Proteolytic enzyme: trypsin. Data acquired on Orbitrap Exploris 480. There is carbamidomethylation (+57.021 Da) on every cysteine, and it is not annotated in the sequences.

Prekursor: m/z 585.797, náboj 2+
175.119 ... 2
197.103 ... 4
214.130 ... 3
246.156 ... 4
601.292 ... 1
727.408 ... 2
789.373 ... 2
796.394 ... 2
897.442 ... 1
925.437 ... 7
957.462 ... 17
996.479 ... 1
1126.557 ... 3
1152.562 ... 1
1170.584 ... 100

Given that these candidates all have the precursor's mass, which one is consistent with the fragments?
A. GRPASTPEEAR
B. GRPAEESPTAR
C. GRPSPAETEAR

Candidate A.

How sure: confident, 99%
Explained peaks:
y1	175.119
y2	246.156
y5	601.292
y7	789.373
y9	957.462
b2	214.130
b8	796.394
b9	925.437
b10	996.479
b2-NH3	197.103
a9	897.442
precursor	1170.584